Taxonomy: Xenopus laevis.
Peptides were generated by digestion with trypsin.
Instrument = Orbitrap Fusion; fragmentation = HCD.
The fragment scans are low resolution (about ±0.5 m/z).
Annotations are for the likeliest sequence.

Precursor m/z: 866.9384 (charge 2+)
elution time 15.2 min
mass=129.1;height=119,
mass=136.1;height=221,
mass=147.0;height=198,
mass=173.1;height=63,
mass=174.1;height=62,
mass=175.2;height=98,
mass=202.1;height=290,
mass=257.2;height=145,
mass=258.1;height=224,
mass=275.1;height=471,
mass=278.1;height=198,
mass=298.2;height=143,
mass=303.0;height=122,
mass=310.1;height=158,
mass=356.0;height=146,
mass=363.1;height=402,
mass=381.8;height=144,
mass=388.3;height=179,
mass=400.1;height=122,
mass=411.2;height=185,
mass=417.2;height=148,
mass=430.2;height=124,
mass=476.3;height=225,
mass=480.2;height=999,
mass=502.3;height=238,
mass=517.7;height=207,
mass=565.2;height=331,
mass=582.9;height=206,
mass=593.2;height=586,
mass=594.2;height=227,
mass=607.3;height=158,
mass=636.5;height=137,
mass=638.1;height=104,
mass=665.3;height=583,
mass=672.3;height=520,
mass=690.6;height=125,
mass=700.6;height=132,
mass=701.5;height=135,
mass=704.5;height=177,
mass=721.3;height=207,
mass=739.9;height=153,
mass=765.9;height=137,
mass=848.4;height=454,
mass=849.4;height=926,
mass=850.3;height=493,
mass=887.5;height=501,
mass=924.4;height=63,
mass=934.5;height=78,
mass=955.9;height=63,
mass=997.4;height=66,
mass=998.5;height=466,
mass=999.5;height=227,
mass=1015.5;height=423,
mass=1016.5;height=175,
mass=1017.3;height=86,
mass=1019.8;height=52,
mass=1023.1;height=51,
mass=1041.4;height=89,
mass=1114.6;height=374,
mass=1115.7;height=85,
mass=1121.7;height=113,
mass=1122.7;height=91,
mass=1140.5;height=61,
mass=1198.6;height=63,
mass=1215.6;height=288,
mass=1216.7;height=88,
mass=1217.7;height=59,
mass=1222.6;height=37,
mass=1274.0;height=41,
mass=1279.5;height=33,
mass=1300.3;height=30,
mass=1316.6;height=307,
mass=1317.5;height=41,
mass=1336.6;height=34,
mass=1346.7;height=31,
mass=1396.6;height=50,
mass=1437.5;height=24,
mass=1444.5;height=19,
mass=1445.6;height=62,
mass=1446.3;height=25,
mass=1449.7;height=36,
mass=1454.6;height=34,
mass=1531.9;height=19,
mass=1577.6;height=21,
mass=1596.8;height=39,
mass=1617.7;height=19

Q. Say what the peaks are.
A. {"y1": 147.0, "y3": 363.1, "y4": 476.3, "y6": 672.3, "y9": 887.5, "y10": 1015.5, "y11": 1114.6, "y12": 1215.6, "y13": 1316.6, "y15": 1531.9, "b2": 202.1, "b4": 417.2, "y1-H2O": 129.1, "y2-H2O": 258.1, "y10-H2O": 997.4, "y10-NH3": 998.5, "y12-NH3": 1198.6, "b4-NH3": 400.1, "b12-H2O": 1140.5, "y10-NH3 iso1": 999.5, "y10 iso1": 1016.5, "y11 iso1": 1115.7, "y12 iso1": 1216.7, "y13 iso1": 1317.5}

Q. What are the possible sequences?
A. {"NSSQTTVQGGTPVISEK": "99%"}

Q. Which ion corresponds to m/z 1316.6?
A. The ion y13 accounts for m/z 1316.6: the last 13 residues (TTVQGGTPVISEK), charge 1+.

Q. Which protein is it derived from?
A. Serine/threonine-protein phosphatase 6 regulatory subunit 1 isoform X1 (ppp6r1.S, A0A8J0T7G9), residues 751 to 767.